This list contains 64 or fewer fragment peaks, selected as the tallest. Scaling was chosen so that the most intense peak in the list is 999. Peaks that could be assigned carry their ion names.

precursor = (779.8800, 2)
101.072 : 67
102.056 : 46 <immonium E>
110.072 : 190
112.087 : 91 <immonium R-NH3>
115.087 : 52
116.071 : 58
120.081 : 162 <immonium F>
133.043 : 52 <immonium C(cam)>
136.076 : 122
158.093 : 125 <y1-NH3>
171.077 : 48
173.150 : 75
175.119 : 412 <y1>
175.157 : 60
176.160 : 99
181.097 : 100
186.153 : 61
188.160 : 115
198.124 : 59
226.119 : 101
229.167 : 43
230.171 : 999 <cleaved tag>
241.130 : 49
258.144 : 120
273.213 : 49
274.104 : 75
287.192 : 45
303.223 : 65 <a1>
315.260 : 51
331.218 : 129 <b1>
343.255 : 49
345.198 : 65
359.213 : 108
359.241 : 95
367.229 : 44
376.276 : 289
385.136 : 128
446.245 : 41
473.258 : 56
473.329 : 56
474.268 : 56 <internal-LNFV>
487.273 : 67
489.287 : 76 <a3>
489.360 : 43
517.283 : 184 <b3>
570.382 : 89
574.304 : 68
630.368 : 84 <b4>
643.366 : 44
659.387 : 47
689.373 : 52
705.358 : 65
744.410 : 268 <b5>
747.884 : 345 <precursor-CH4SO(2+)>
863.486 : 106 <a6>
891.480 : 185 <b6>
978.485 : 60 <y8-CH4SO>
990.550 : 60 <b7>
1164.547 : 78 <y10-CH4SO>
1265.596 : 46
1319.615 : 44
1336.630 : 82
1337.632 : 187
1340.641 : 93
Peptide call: [+229.1629]-TGELNFVSC[+57.0215]M[+15.9949]R - 0.90
Mods: a TMT 6/10/11-plex tag on the N-terminus, carbamidomethylation on C9 and oxidation on M10
Mass error: -1.8 ppm
Intensity explained: 51%
Observed mass: 1557.745 Da
Order not fixed by the main ion series: G2-E3, S8-M10

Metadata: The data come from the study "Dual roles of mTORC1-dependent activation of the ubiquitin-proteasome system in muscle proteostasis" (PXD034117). Sample origin: Mus musculus. The sample: material: skeletal muscle. enzyme=trypsin. Recorded on Q Exactive HF.